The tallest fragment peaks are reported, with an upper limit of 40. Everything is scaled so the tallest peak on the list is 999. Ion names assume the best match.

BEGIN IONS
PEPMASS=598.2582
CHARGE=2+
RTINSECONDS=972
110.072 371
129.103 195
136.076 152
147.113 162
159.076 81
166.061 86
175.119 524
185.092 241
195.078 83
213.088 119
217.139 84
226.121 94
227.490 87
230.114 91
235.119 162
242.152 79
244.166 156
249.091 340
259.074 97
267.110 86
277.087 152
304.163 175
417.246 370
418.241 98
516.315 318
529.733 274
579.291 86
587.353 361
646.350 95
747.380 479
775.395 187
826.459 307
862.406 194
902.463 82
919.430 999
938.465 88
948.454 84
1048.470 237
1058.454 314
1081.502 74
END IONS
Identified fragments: {"y1 +R": 175.12, "y2 +E": 304.16, "y3 +L": 417.25, "y4 +V": 516.32, "y5 +A": 587.35, "y6 +C[Carbamidomethyl]": 747.38, "y7 +D": 862.41, "y8 +G": 919.43, "y9 +E": 1048.47, "b2 +M[Oxidation]E": 277.09, "b2-CH4SO": 213.09, "b2-H2O": 259.07, "a2": 249.09}
Top hit: M[Oxidation]EGDC[Carbamidomethyl]AVLER
Assignment confidence: very strong
Competing matches: none found
Modifications: oxidation on M1 and carbamidomethylation on C5; Formula: C46H78N14O19S2; Calculated monoisotopic mass: 1194.5009 Da; Mass error: +0.8 ppm; Share of listed intensity explained: 53%; Bond coverage: 9 of 9; Species: Bos taurus; Precursor neutral mass: 1194.502 Da; Order not fixed by the main ion series: none

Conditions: The specimen is from Bos taurus. Conditions of this sample: strain: Holstein; material: rumen epithelium. Protein digestion was performed with trypsin. Tandem mass spectra were obtained on Q Exactive HF by means of HCD fragmentation.